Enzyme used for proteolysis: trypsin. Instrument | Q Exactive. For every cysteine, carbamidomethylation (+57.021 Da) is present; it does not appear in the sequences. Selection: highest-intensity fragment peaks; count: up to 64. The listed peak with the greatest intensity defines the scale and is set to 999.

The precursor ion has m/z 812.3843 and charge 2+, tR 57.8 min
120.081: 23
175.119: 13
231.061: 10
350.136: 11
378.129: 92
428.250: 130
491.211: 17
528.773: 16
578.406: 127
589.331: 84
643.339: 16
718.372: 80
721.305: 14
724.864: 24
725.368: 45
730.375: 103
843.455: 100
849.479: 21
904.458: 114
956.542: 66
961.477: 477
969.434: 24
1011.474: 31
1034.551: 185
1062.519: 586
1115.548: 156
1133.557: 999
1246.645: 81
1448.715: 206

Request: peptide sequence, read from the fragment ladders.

Given a precursor m/z of 812.3843 and a charge of 2+, the neutral mass equals 1622.754 Da.

y series, reading in from the C-terminus, initial value water plus a proton (19.018):
y1 175.119: +156.101 = R
y(n) 589.331: +414.212 = a gap that this step does not resolve
y(n) 718.372: +129.041 = E
y(n) 904.458: +186.086 = W
y(n) 961.477: +57.019 = G
y(n) 1062.519: +101.042 = T
y(n) 1133.557: +71.038 = A
y(n) 1246.645: +113.088 = L/I
Intact peptide (MH+) less the final y ion: 377.12 = a gap that this step does not resolve

b ladder from the N-terminus, baseline proton = 1.007:
b2 231.061: +230.054 = tentatively D + D
b3 378.129: +147.068 = F
b4 491.211: +113.082 = L/I

So far the sequence reads (230.054 Da)FLATGWE(414.212 Da)R, with masses in place of the unread parts. Leu and Ile weigh the same, so both are written L.

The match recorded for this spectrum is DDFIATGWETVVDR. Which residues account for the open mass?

230.054 Da is DD, whose residues add up to 230.054.
414.212 Da is TVVD, whose residues add up to 414.211.
Total: 1622.758 Da calculated, 1622.754 Da from the precursor.

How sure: confident
Identified fragments: 120.081 = Imm-F, 175.119 = y1, 231.061 = b2, 350.136 = a3, 378.129 = b3, 491.211 = b4, 589.331 = y5, 718.372 = y6, 904.458 = y7, 961.477 = y8, 1062.519 = y9, 1115.548 = y10-H2O, 1133.557 = y10, 1246.645 = y11